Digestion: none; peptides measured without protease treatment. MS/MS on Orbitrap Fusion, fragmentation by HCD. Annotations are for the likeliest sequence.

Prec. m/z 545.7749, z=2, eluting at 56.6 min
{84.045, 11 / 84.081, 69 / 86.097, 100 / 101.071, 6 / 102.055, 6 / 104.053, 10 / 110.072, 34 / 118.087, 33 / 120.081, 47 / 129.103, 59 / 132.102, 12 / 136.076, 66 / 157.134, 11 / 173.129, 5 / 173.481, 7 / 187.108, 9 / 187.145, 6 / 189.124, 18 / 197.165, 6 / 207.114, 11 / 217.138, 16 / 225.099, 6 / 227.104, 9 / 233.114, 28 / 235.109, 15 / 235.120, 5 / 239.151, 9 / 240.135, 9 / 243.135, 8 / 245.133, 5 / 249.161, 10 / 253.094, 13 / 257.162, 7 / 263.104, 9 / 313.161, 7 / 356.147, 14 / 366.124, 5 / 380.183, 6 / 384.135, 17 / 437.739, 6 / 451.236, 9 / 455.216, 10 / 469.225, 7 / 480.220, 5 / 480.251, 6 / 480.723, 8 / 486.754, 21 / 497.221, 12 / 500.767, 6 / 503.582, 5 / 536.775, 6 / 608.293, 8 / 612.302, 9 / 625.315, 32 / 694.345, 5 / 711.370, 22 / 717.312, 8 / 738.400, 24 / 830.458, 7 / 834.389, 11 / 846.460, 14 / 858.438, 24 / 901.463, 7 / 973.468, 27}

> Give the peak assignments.
  84.045 immonium E-H2O
  84.081 immonium K-NH3
  101.071 immonium Q
  102.055 immonium E
  118.087 y1
  120.081 immonium F
  233.114 y2
  239.151 b2-H2O
  240.135 b2-NH3
  257.162 b2
  356.147 PEE internal
  380.183 y3
  455.216 PEEV internal
  536.775 precursor-H2O 2+
  608.293 y5
  612.302 b5
  694.345 b6-NH3
  711.370 b6
  717.312 PEEVFD internal
  834.389 y7
  858.438 b7
  973.468 b8

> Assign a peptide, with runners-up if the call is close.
{"KQPEEVFDV": "99%"}

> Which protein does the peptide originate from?
Serine/threonine-protein kinase 3 (STK3, Q13188), residues 21 to 29; it is shared, with other genes numbering 1.